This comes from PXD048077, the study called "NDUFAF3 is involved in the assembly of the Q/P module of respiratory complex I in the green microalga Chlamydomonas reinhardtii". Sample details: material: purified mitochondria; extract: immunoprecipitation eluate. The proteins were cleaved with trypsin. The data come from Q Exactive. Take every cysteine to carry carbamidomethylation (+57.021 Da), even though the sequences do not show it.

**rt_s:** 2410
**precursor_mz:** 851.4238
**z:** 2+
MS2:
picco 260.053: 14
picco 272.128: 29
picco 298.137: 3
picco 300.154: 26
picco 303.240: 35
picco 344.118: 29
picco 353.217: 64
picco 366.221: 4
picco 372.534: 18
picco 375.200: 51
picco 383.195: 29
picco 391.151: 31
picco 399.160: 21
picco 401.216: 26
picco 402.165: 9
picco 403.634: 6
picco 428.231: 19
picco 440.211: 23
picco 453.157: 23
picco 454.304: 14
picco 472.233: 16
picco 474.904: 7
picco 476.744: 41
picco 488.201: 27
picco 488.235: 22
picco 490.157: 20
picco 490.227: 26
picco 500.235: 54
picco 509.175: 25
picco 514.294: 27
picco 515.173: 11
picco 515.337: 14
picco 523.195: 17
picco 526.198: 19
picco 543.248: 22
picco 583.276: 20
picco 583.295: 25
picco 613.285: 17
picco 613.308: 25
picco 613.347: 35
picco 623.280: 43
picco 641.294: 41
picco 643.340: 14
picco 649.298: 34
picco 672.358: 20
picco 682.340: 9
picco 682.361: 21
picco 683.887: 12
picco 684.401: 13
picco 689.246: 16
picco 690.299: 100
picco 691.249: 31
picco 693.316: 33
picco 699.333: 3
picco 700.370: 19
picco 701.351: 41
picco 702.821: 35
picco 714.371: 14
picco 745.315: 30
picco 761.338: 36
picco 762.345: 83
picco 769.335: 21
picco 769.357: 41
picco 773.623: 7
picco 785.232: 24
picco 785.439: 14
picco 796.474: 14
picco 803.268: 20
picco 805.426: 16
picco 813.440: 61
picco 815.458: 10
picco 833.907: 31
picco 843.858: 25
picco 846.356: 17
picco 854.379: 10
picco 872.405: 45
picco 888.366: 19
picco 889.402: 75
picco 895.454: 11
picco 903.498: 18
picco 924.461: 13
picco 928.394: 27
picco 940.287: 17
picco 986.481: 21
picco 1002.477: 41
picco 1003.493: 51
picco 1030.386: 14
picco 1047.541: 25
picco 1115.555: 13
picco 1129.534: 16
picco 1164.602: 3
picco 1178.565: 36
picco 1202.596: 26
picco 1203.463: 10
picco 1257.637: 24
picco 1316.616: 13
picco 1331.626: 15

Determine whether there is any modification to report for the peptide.
Modifications to report: none.

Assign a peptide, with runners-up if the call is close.
VAEAESLLQAAEDAER
Certainty: high, 99%
Could also be: -

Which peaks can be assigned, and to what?
300.154 -> b3, 375.200 -> y3, 490.227 -> y4, 500.235 -> b5, 682.340 -> b7-H2O, 690.299 -> y6, 761.338 -> y7, 785.439 -> a8, 813.440 -> b8, 889.402 -> y8, 924.461 -> b9-NH3, 1002.477 -> y9, 1115.555 -> y10, 1202.596 -> y11, 1331.626 -> y12

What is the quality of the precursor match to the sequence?
The error is +6.7 ppm relative to the theoretical m/z of 851.4181.